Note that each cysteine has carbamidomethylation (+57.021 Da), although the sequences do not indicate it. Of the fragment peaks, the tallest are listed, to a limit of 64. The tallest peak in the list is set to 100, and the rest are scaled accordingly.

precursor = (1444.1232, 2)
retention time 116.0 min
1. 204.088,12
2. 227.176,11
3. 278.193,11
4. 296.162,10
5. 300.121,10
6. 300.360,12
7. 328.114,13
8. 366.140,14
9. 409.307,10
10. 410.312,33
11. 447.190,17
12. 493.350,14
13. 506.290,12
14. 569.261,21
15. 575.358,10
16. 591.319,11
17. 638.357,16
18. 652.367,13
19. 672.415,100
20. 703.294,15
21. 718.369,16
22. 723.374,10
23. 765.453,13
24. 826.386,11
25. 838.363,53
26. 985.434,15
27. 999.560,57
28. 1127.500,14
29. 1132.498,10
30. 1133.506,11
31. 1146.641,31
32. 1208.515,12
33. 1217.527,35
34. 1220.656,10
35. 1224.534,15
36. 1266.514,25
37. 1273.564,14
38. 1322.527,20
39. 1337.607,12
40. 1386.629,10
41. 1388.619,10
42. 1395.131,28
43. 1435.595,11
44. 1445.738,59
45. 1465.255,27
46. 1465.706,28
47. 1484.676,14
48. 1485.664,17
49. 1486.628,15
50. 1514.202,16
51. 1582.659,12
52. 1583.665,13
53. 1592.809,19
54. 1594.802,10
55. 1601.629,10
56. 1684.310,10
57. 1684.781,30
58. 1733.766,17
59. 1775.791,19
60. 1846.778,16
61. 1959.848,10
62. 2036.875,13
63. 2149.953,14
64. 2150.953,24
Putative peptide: ILEPDDFLDDLDDEDYEEDT[Phospho]PK[Label:2H(4)]R[Label:13C(6)] (0.90)
Molecular formula: C114[13C]6H174[2H]4N27O53P; Calculated mass: 2886.2253 Da; Error: +2.3 ppm; Share of listed intensity explained: 24%; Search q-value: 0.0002; Species: Homo sapiens; Neutral mass: 2886.232 Da; Order not shown by the fragments: P4-L11, D12-D15, Y16-D19, P21-R23
Peaks accounted for: 1217.527 y20-H3PO4^2+, 410.312 y3, 1395.131 precursor-H3PO4^2+, 1266.514 y20^2+, 1322.527 y21-NH3^2+, 1846.778 y15-H3PO4, 703.294 internal PDDFLD, 1224.534 y9-H2O, 493.350 y4-H3PO4, 1127.500 y8, 328.114 internal PDD, 1435.595 precursor-NH3^2+, 227.176 b2, 591.319 y4, 1601.629 y12, 1959.848 y16-H3PO4, 1388.619 y11-H3PO4

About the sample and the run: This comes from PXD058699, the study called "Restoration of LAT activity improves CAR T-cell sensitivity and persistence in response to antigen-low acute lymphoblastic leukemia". Sample source (organism): Homo sapiens. Sample details: strain: Jurkat (CD22BBz CAR clone) co-incubated with NALM6; material: cells; time: 15 min co-incubation; extract: phosphopeptides (TiO2 and Fe-NTA enrichment); fraction: high pH fraction 6. The digest was prepared with trypsin. The instrument in this experiment was Q Exactive HF-X; ions were fragmented by HCD.